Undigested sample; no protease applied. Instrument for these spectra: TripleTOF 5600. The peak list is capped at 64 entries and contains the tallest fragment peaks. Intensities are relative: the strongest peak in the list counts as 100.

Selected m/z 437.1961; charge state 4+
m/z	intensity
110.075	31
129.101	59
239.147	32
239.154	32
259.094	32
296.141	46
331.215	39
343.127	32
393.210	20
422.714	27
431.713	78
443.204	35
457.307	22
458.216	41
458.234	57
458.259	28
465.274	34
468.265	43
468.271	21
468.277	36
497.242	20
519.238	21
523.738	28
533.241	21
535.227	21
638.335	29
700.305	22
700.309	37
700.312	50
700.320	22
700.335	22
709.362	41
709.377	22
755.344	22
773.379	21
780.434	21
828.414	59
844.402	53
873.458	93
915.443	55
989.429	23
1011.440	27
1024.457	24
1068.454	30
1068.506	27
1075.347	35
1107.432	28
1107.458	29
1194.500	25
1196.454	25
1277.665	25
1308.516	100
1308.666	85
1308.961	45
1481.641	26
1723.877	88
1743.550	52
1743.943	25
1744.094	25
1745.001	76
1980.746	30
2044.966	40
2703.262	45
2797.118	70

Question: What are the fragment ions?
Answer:
331.215  y3 +RVG
468.265  y4 +H
773.379  y7 +ASM(ox)
844.402  y8 +A
422.714  y8++
915.443  y9 +A
458.234  y9++
523.738  y10++ +M
296.141  b3 +ASH
443.204  b4 +F
700.305  b6 +EQ
638.335  y6-CH4SO
709.377  y7-CH4SO

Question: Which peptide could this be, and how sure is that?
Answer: ASHFEQMAAASM(ox)HRVG
Probability correct: 99%

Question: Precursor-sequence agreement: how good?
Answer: Since the calculated m/z is 437.2016, the error works out to -12.6 ppm.

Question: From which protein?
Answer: Sulfhydryl oxidase 1 (QSOX1, O00391), residues 453 to 468.

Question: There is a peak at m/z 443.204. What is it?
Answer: The identity of the m/z 443.204 peak is b4: the first 4 residues (ASHF), charge 1+.

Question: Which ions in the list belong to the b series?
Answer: b3, b4 and b6.